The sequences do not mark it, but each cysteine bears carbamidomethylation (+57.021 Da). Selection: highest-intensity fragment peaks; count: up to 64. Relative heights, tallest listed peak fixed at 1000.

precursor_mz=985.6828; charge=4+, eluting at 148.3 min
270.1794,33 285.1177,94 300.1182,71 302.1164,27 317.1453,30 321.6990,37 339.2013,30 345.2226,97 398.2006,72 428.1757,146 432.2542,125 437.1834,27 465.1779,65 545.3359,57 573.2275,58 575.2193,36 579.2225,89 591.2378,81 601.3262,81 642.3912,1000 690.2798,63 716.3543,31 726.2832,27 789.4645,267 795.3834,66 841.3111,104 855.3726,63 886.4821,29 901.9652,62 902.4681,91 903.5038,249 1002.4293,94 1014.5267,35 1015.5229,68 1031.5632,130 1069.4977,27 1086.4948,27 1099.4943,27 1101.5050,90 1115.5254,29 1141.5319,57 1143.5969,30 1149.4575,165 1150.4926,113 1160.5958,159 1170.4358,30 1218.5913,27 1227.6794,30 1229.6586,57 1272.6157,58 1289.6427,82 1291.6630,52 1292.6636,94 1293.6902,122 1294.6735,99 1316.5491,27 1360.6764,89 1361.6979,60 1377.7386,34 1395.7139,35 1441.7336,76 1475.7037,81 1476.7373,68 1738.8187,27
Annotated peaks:
345.2226,y3
432.2542,y4
545.3359,y5
642.3912,y6
321.6990,y6^2
789.4645,y7
903.5038,y8
1031.5632,y9
1160.5958,y10
1289.6427,y11
1360.6764,y12
1475.7037,y13
270.1794,b3
855.3726,b7
1002.4293,b8
1149.4575,b9
886.4821,y8-NH3
1014.5267,y9-NH3
1272.6157,y11-NH3
300.1182,internal PSD
302.1164,internal PM(ox)G
428.1757,internal PSDQ
465.1779,internal YPM(ox)G
579.2225,internal PM(ox)GYN
591.2378,internal PSDQY
726.2832,internal PM(ox)GYNF
ID: VLGFCDYFM(ox)PSDQYPM(ox)GYNFDAEEQNFPLSGLR
Match confidence: 0.90
PTMs: oxidation on M9 and oxidation on M16
Theoretical neutral mass: 3938.6902 Da
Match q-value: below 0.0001
Neutral mass: 3938.702 Da
Residues whose order the peaks leave open: V1-G3, F4-Y7, P10-F20, G31-R33

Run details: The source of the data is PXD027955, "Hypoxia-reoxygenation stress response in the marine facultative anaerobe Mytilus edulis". The sample is from Mytilus edulis. Conditions of this sample: material: digestive gland mitochondria; extract: phosphoprotein enrichment; treatment: normoxic control. Digestion protease: trypsin. Instrument of acquisition: Q Exactive.